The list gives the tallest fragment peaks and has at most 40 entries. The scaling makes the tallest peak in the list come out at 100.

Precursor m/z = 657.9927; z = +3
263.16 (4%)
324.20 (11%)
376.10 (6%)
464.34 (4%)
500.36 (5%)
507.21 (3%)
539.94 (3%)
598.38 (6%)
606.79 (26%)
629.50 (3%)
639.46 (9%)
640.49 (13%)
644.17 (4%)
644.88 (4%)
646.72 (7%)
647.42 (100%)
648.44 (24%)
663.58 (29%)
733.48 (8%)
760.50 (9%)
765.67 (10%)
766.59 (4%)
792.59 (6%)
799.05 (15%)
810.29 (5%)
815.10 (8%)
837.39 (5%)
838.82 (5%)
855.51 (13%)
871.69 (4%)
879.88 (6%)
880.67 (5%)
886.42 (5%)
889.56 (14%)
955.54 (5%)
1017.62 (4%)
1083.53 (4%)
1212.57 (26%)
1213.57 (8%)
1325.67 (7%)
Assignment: YVIMGNNYQELPDFIR
Match confidence: confident
Mods: none
Molecular formula: C90H134N22O26S
Error: +0.1 ppm
Bonds covered: 7 of 15
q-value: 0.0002
Stretches of unproven order: Y1-V2, G5-Y8, P12-R16
Peak identities: 263.16 is b2, 324.20 is y5++, 500.36 is y8-H2O++, 507.21 is b4, 606.79 is b10++, 647.42 is y5, 648.44 is y5 isotope, 663.58 is b11++, 733.48 is y12++, 760.50 is y6, 799.05 is y13++, 855.51 is y14++, 889.56 is y7, 955.54 is b8, 1017.62 is y8, 1083.53 is b9, 1212.57 is b10, 1213.57 is b10 isotope, 1325.67 is b11

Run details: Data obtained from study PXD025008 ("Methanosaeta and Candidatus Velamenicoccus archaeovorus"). The sample: run type: fraction series; organism: Methanosaeta and Candidatus Velamenicoccus archaeovorus (enrichment culture); material: cells; medium: methanogenic medium with limonene as carbon source; extract: 10 000 S pellet (10kS cells); fraction: gel slice 01. Enzymatic digestion was performed using trypsin. Instrument used: LTQ Orbitrap Velos. Fragmentation used: CID. Low-resolution MS/MS; allow 0.5 m/z on fragment masses.